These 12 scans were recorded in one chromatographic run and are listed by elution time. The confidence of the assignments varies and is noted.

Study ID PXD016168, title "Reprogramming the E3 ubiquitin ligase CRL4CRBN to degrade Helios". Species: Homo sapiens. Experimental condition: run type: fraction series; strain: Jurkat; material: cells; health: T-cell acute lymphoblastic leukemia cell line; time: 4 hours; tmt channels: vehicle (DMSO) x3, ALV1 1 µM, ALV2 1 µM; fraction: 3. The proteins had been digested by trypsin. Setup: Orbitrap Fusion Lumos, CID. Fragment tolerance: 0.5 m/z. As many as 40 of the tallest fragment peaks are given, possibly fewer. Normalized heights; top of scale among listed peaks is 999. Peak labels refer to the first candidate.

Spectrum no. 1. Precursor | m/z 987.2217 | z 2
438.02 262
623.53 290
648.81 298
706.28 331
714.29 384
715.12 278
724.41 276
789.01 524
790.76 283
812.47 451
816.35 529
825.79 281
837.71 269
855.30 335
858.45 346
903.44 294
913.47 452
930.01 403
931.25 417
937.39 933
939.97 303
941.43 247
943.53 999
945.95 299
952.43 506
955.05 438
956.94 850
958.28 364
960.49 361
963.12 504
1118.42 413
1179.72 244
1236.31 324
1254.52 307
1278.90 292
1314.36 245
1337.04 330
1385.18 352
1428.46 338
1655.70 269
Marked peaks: no ion series assigned
Best candidate: no confident match

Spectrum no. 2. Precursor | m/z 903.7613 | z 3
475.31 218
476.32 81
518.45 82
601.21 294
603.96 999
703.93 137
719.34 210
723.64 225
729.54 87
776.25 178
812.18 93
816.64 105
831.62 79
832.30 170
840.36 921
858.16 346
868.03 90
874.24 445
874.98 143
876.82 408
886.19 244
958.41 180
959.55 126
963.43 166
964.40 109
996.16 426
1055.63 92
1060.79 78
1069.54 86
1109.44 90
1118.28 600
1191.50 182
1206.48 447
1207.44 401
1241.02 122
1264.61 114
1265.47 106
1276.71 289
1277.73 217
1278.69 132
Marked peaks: no ion series assigned
Best candidate: no reliable match

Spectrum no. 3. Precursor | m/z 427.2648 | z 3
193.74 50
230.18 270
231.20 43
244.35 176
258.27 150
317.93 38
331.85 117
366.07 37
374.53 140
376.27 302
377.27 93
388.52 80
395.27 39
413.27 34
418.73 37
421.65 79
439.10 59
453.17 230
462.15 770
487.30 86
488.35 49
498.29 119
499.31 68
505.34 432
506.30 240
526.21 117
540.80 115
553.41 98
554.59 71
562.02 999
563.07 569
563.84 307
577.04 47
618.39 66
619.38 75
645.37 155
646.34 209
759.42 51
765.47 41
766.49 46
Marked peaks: no ion series assigned
Best candidate: unassigned

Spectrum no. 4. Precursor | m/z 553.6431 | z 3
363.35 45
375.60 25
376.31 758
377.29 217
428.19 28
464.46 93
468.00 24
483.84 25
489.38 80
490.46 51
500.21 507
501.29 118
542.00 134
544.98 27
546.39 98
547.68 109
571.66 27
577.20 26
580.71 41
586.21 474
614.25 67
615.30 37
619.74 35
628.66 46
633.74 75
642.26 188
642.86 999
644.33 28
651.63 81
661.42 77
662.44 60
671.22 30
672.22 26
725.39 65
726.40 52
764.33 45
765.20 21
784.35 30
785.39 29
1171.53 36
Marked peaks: no ion series assigned
Best candidate: not identified

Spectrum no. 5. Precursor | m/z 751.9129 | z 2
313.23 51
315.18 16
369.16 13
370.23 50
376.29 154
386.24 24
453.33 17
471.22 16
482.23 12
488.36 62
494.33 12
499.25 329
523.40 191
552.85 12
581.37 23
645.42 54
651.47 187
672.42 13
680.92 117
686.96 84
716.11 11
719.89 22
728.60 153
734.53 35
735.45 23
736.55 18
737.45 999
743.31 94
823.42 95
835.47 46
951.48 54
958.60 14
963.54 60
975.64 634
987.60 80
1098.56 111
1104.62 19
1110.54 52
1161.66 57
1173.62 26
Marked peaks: no ion series assigned
Best candidate: unassigned

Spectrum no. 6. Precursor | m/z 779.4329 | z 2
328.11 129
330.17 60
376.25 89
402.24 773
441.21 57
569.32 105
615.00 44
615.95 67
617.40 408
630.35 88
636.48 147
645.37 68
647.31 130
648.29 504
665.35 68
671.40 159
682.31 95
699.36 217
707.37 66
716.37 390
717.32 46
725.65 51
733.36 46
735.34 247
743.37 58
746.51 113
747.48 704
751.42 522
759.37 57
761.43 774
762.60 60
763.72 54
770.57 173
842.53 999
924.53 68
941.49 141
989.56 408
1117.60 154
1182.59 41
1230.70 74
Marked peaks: no ion series assigned
Best candidate: none found

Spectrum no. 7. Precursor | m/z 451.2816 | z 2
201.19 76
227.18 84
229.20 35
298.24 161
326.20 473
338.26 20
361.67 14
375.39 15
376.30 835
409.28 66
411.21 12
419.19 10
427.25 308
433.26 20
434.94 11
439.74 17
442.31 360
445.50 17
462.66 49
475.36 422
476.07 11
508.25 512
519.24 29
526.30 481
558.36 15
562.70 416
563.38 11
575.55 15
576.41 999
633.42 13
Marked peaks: no ion series assigned
Best candidate: not identified

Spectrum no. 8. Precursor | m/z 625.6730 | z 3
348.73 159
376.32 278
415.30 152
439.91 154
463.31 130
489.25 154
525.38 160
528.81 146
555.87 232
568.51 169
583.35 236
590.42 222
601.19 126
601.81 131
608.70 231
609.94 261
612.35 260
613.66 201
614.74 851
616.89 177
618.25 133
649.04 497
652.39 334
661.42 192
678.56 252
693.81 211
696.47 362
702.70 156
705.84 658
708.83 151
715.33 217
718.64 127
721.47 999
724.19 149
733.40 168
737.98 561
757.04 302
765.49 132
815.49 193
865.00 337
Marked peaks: no ion series assigned
Best candidate: none found

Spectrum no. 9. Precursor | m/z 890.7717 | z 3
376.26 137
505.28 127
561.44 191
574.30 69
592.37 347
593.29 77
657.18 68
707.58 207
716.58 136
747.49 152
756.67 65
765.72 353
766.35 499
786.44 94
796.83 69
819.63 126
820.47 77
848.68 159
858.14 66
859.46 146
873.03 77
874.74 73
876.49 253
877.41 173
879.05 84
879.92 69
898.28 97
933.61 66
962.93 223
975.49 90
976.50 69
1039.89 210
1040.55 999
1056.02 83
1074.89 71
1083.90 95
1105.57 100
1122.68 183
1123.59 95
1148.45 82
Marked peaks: no ion series assigned
Best candidate: unknown

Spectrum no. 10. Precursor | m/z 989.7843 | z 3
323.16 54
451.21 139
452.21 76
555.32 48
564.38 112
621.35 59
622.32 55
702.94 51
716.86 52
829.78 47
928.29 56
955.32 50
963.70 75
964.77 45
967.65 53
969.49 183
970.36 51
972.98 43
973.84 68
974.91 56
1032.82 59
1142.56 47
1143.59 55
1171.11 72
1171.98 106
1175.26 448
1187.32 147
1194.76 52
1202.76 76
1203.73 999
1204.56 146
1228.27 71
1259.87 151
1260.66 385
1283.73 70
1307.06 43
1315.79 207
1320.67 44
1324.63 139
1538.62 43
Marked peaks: no ion series assigned
Best candidate: none found

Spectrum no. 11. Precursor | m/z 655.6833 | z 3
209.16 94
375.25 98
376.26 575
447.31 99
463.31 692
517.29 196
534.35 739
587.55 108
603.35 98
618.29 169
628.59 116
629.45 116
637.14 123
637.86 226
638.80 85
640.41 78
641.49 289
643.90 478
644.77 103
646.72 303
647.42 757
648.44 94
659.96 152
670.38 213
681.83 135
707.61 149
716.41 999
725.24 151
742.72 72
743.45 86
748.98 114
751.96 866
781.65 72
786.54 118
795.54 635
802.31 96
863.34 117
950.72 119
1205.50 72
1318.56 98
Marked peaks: no ion series assigned
Best candidate: none found

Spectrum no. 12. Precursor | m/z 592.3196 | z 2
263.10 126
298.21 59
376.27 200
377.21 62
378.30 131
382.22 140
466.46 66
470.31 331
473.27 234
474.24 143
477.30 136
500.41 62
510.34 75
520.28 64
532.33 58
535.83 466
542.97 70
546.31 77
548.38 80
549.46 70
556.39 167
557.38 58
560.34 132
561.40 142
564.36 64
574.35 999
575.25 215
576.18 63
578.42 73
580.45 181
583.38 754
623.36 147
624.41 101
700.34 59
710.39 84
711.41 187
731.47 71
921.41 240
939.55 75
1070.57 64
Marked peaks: no ion series assigned
Best candidate: not identified